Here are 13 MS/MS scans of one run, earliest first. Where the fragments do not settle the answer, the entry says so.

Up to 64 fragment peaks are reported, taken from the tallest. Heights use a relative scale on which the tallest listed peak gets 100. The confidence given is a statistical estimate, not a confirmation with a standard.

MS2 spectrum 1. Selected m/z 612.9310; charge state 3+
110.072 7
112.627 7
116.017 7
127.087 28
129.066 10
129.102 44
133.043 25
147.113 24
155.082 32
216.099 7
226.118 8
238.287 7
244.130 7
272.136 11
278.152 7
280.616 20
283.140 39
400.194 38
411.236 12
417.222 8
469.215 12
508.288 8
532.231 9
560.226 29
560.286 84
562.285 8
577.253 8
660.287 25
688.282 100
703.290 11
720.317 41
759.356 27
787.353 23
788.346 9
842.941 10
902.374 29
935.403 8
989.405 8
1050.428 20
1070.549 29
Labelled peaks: 127.09 [PG-CO internal], 129.10 [y1-H2O], 133.04 [Imm-C(cam)], 147.11 [y1], 155.08 [PG internal], 216.10 [SQ internal], 272.14 [b2], 278.15 [y2], 280.62 [b4^2], 283.14 [PGQ internal], 400.19 [b3], 532.23 [a4], 560.23 [b4], 560.29 [y5], 660.29 [a5], 688.28 [b5], 703.29 [y6-NH3], 720.32 [y6], 759.36 [a6], 787.35 [b6], 902.37 [b7], 935.40 [y8], 989.41 [b8], 1050.43 [y9]
Proposed peptide: RDQC(cam)QVDSQC(cam)PGQMK
ID confidence: 99%

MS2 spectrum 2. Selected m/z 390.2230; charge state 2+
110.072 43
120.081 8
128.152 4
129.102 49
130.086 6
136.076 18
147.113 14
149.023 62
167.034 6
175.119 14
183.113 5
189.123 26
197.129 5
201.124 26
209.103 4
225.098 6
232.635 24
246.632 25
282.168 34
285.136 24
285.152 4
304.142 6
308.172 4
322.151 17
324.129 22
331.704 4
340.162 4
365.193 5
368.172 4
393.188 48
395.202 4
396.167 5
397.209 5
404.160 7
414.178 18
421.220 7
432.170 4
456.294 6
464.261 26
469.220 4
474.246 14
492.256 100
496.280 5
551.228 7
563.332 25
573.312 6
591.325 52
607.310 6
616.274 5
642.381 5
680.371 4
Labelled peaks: 110.07 [Imm-H], 189.12 [y2], 197.13 [b2], 246.63 [b5^2], 304.14 [PSH-H2O internal], 308.17 [HAV internal], 322.15 [PSH internal], 393.19 [PSHA internal], 395.20 [SHAV internal], 421.22 [b4], 464.26 [a5], 474.25 [b5-H2O], 492.26 [b5], 563.33 [a6], 573.31 [b6-H2O], 591.33 [b6], 680.37 [y7]
Proposed peptide: VPSHAVVA
ID confidence: 99%

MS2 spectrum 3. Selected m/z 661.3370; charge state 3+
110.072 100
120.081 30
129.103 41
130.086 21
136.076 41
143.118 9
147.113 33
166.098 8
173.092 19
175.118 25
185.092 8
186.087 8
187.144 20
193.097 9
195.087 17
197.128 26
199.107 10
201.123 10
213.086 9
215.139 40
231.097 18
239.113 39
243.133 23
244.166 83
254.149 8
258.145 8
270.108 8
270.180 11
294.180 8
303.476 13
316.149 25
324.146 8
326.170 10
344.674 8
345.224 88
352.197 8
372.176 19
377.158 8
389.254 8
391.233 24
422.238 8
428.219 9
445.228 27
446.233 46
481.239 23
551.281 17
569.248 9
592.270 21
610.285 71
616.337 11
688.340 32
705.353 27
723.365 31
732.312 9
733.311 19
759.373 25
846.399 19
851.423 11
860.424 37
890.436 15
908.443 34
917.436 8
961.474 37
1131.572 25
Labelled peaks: 110.07 [Imm-H], 120.08 [Imm-F], 129.10 [y1-H2O], 130.09 [y1-NH3], 147.11 [y1], 173.09 [TA internal], 186.09 [QG internal], 187.14 [TI-CO internal], 197.13 [TI-H2O internal], 215.14 [TI internal], 239.11 [b2], 243.13 [IE internal], 294.18 [y2], 344.67 [y5^2], 352.20 [b3], 372.18 [IEE internal], 422.24 [y3], 481.24 [b4], 551.28 [y4], 592.27 [b5-H2O], 610.29 [b5], 688.34 [y5], 705.35 [b6-H2O], 723.37 [b6], 759.37 [y6], 851.42 [b7], 860.42 [y7], 890.44 [b8-H2O], 908.44 [b8], 961.47 [y8], 1131.57 [y10]
Proposed peptide: HTIEEIQGLTTAHEQFK
ID confidence: 99%

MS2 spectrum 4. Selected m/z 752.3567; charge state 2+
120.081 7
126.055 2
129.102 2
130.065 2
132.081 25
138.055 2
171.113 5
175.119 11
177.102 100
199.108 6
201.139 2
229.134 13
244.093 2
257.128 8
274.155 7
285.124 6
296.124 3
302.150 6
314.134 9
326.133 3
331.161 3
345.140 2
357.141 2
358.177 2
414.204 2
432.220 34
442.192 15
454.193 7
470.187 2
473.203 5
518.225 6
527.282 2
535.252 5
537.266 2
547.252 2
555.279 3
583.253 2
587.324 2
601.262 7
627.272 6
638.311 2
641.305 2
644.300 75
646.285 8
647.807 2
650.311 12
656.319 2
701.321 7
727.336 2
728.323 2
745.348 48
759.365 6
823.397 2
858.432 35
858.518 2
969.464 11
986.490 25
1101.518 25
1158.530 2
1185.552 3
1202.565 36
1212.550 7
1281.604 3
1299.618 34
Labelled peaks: 120.08 [Imm-F], 171.11 [PT-CO internal], 175.12 [y1], 177.10 [a1], 199.11 [PT internal], 244.09 [DQ internal], 274.16 [a2], 296.12 [PTD-H2O internal], 302.15 [b2], 314.13 [PTD internal], 345.14 [TDQ internal], 432.22 [y3], 442.19 [PTDQ internal], 470.19 [PDQE internal], 518.23 [b4], 547.25 [y4], 555.28 [PTDQL internal], 627.27 [y5-NH3], 641.31 [y11-H2O^2], 644.30 [y5], 646.29 [b5], 650.31 [y11^2], 727.34 [y6-H2O], 728.32 [y6-NH3], 745.35 [y6], 759.37 [b6], 858.43 [y7], 969.46 [y8-NH3], 986.49 [y8], 1101.52 [y9], 1202.57 [y10], 1281.60 [y11-H2O], 1299.62 [y11]
Proposed peptide: (cam)-FPTDQLTPDQER
ID confidence: 80%

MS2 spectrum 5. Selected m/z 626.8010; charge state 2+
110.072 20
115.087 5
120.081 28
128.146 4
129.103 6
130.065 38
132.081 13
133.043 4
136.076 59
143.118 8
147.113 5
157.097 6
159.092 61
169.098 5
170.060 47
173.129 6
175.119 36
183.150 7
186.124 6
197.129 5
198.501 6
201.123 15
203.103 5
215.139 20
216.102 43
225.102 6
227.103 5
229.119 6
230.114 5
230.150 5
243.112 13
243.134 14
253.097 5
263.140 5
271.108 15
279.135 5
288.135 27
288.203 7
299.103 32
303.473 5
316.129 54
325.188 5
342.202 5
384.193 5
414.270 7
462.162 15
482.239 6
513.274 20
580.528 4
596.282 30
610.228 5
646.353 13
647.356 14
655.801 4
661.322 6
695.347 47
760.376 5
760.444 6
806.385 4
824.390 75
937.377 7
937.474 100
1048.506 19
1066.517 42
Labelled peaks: 136.08 [Imm-Y], 159.09 [Imm-W], 175.12 [y1], 201.12 [EV-CO internal], 215.14 [EI-CO internal], 229.12 [EV internal], 243.13 [EI internal], 288.14 [a2], 316.13 [b2], 342.20 [IEV internal], 482.24 [y4], 596.28 [y5], 695.35 [y6], 806.39 [y7-H2O], 824.39 [y7], 937.47 [y8], 1048.51 [y9-H2O], 1066.52 [y9]
Proposed peptide: WEIEVNSGYR
ID confidence: 99%

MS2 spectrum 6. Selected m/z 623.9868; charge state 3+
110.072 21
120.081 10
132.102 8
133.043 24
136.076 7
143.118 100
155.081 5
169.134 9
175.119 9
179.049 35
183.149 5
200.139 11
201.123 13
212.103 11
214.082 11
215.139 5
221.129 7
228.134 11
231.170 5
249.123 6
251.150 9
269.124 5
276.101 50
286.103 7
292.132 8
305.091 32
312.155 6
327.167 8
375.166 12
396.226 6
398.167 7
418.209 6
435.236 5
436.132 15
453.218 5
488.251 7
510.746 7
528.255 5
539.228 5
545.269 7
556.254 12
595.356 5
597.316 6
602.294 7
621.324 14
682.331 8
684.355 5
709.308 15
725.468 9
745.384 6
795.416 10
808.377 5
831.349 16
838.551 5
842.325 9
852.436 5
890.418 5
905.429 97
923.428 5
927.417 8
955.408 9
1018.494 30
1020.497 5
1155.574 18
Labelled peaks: 110.07 [Imm-H], 133.04 [Imm-C(cam)], 136.08 [Imm-Y], 143.12 [a1], 155.08 [GP internal], 175.12 [y1], 200.14 [a2], 212.10 [PN internal], 228.13 [b2], 251.15 [LH internal], 269.12 [GPN internal], 375.17 [PNY internal], 418.21 [y3-NH3], 435.24 [y3], 453.22 [y7^2], 488.25 [PNYL internal], 528.26 [NYLH internal], 602.29 [b5], 709.31 [y5], 808.38 [y6], 852.44 [b7], 905.43 [y7], 1155.57 [y9]
Proposed peptide: (cam)-LGPNYLHIPVNC(cam)PYR
ID confidence: 65%

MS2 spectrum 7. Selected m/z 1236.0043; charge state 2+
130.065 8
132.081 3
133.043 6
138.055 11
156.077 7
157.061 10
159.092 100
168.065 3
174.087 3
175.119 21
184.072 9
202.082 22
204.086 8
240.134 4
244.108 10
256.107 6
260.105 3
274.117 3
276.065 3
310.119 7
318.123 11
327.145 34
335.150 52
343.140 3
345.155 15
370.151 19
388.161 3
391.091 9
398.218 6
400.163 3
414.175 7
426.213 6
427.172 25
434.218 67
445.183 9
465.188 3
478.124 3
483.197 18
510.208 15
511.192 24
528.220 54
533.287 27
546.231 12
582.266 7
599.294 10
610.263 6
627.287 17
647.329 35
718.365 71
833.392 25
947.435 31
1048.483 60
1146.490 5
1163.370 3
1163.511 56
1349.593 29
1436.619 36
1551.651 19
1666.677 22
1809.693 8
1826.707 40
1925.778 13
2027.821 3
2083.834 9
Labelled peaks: 133.04 [Imm-C(cam)], 159.09 [Imm-W], 174.09 [a2], 175.12 [y1], 184.07 [b2-H2O], 202.08 [b2], 244.11 [WG internal], 256.11 [SW-H2O internal], 260.11 [VC(cam) internal], 274.12 [SW internal], 276.07 [C(cam)D internal], 318.12 [y2-NH3], 327.15 [WGT-H2O internal], 335.15 [y2], 345.16 [WGT internal], 370.15 [b3-H2O], 388.16 [b3], 391.09 [C(cam)DD internal], 427.17 [b4-H2O], 434.22 [y3], 445.18 [b4], 478.12 [C(cam)DDS internal], 528.22 [b5-H2O], 533.29 [y4], 546.23 [b5], 627.29 [b6-H2O], 647.33 [y5], 718.37 [y6], 833.39 [y7], 947.44 [y8], 1048.48 [y9], 1146.49 [y10-NH3], 1163.51 [y10], 1349.59 [y11], 1436.62 [y12], 1551.65 [y13], 1666.68 [y14], 1809.69 [y15-NH3], 1826.71 [y15], 1925.78 [y16], 2083.83 [y18]
Proposed peptide: (cam)-GSWGTVC(cam)DDSWDTNDANVVC(cam)R
ID confidence: 60%

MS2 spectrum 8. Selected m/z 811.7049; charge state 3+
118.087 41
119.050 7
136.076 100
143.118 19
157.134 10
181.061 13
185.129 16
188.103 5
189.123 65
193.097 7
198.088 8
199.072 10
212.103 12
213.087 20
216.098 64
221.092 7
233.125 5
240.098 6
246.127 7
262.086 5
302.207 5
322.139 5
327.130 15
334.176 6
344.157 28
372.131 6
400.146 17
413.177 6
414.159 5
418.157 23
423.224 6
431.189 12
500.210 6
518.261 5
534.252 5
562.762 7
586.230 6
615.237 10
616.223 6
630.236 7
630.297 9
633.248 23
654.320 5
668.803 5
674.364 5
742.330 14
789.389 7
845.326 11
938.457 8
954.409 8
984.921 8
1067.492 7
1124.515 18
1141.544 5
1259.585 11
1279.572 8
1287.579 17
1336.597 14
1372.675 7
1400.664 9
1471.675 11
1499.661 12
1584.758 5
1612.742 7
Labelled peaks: 118.09 [y1], 136.08 [Imm-Y], 157.13 [LA-CO internal], 185.13 [LA internal], 188.10 [a2], 189.12 [y2], 193.10 [GY-CO internal], 198.09 [b2-H2O], 199.07 [b2-NH3], 212.10 [PN internal], 213.09 [DP internal], 216.10 [b2], 221.09 [GY internal], 302.21 [y3], 327.13 [b3-NH3], 334.18 [GYL internal], 344.16 [b3], 372.13 [PNC(cam) internal], 413.18 [b4-H2O], 414.16 [b4-NH3], 418.16 [QSSD internal], 431.19 [b4], 500.21 [b5-H2O], 586.23 [PNC(cam)VD internal], 615.24 [b6-H2O], 616.22 [b6-NH3], 633.25 [b6], 742.33 [PNC(cam)VDR internal], 845.33 [b8], 984.92 [b18^2]
Proposed peptide: SQQSSDPDPNC(cam)VDRPVEGYLAV
ID confidence: 90%

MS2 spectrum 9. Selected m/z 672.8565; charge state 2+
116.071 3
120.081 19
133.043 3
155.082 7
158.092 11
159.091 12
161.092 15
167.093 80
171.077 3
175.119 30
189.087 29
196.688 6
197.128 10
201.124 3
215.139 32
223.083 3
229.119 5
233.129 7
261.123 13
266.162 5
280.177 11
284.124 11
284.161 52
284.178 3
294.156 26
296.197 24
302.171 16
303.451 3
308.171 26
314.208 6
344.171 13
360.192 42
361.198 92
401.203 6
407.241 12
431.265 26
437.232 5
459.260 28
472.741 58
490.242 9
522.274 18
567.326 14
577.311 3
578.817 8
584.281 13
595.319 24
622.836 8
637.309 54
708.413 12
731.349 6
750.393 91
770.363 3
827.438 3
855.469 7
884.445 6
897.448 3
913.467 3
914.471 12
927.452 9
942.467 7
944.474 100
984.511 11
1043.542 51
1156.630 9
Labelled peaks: 120.08 [Imm-F], 158.09 [y1-NH3], 159.09 [Imm-W], 161.09 [a2], 171.08 [b2-H2O], 175.12 [y1], 189.09 [b2], 201.12 [SI internal], 266.16 [VH(cam)-CO internal], 280.18 [H(cam)L-CO internal], 284.16 [b3-H2O], 294.16 [VH(cam) internal], 302.17 [b3], 308.17 [H(cam)L internal], 344.17 [y2-NH3], 361.20 [y2], 407.24 [IVH(cam) internal], 472.74 [y6^2], 490.24 [y3], 522.27 [y7^2], 567.33 [a5], 577.31 [b5-H2O], 578.82 [y8^2], 584.28 [H(cam)LFE internal], 595.32 [b5], 637.31 [y4], 750.39 [y5], 855.47 [b7], 927.45 [y6-NH3], 944.47 [y6], 984.51 [b8], 1043.54 [y7], 1156.63 [y8]
Proposed peptide: TSIVH(cam)LFEWR
ID confidence: 90%

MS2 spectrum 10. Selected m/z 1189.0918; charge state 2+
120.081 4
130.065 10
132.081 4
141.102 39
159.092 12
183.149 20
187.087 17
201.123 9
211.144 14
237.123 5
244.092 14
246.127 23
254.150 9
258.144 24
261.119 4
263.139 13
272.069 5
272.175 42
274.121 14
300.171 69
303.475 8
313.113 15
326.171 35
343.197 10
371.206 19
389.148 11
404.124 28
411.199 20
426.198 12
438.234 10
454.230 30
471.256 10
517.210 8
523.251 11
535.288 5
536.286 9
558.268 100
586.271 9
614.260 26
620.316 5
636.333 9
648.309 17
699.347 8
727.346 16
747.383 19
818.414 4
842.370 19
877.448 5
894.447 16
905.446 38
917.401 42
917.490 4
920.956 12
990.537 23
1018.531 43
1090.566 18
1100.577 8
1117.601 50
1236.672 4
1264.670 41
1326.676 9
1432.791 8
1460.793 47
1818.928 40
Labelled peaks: 120.08 [Imm-F], 258.14 [b2], 326.17 [PID internal], 389.15 [C(cam)ID internal], 404.12 [DQC(cam) internal], 454.23 [LPEN internal], 517.21 [IDQC(cam) internal], 614.26 [PIDQC(cam) internal], 636.33 [b6-H2O], 727.35 [PIDQC(cam)I internal], 877.45 [a8], 905.45 [b8], 917.40 [y8], 990.54 [a9], 1018.53 [b9], 1100.58 [b10-NH3], 1117.60 [b10], 1236.67 [a11], 1264.67 [b11], 1432.79 [a13], 1460.79 [b13]
Proposed peptide: (cam)-SLGLPENHIVFPVPIDQC(cam)IDG
ID confidence: 15%
Also possible: SLGLPENH(cam)IVFPVPIDQC(cam)IDG 10%; SLGLPE(cam)NHIVFPVPIDQC(cam)IDG 10%
The fragments leave the site open.

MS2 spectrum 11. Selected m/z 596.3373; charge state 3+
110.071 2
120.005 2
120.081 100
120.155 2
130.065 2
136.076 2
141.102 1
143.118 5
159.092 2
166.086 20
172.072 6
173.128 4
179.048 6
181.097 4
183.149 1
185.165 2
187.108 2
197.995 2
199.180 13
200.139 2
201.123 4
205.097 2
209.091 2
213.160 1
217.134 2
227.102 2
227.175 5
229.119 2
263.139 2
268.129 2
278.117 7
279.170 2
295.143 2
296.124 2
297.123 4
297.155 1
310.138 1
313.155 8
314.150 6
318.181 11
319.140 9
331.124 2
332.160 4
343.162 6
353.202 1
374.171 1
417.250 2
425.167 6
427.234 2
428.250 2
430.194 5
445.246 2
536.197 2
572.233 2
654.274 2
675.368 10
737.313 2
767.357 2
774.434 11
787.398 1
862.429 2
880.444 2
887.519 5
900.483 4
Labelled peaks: 120.08 [Imm-F], 173.13 [y3^2], 185.17 [IV-CO internal], 187.11 [VS internal], 199.18 [LI-CO internal], 201.12 [a2], 213.16 [IV internal], 227.18 [LI internal], 229.12 [b2], 314.15 [PFS-H2O internal], 331.12 [SQD internal], 332.16 [PFS internal], 343.16 [b3], 428.25 [IVSQ internal], 430.19 [VSQD internal], 445.25 [IPFS internal], 675.37 [y6], 774.43 [y7], 787.40 [b7], 887.52 [y8], 900.48 [b8]
Proposed peptide: LDNIPFSLIVSQDVVK
ID confidence: 60%

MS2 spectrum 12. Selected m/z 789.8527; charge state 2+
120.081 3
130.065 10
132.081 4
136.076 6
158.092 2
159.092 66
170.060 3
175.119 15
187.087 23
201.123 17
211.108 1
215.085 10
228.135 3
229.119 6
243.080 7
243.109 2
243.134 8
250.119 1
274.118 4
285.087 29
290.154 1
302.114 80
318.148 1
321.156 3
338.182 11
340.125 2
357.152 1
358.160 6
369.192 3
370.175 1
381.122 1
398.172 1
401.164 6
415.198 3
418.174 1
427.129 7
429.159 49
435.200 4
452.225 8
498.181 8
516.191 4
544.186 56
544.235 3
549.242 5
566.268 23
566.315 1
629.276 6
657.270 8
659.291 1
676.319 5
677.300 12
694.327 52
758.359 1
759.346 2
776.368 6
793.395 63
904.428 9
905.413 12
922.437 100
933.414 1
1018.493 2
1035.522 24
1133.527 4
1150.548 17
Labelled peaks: 136.08 [Imm-Y], 158.09 [y1-NH3], 159.09 [Imm-W], 175.12 [y1], 201.12 [DI-CO internal], 215.09 [a2], 228.14 [VQ internal], 229.12 [DI internal], 243.08 [b2], 243.11 [QN internal], 243.13 [IE internal], 274.12 [WD-CO internal], 302.11 [WD internal], 321.16 [y2-NH3], 338.18 [y2], 357.15 [QNN internal], 358.16 [DIE internal], 401.16 [a3], 415.20 [WDI internal], 429.16 [b3], 435.20 [y3-NH3], 452.23 [y3], 516.19 [a4], 544.19 [b4], 549.24 [y4-NH3], 566.27 [y4], 629.28 [a5], 657.27 [b5], 677.30 [y5-NH3], 694.33 [y5], 776.37 [y6-NH3], 793.40 [y6], 904.43 [y7-H2O], 905.41 [y7-NH3], 922.44 [y7], 1018.49 [y8-NH3], 1035.52 [y8], 1133.53 [y9-NH3], 1150.55 [y9]
Proposed peptide: C(pyrocam)VWDIEVQNNYR
ID confidence: 75%

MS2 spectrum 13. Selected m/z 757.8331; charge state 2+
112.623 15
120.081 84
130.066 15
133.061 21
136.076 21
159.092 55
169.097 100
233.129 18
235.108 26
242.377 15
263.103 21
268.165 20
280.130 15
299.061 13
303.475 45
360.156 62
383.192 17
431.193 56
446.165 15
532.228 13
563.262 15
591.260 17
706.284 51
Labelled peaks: 120.08 [Imm-F], 133.06 [y1], 136.08 [Imm-Y], 159.09 [Imm-W], 169.10 [PA internal], 235.11 [a2], 263.10 [b2], 268.17 [PAV internal], 280.13 [y2], 360.16 [b3], 431.19 [b4], 446.17 [SGWD internal], 591.26 [PYSGW internal], 706.28 [PYSGWD internal]
Proposed peptide: DFPAVPYSGWDFN
ID confidence: 75%

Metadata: Species of origin: Homo sapiens. Experimental condition: material: sputum. Digestion was done with trypsin. Which instrument? Q Exactive HF.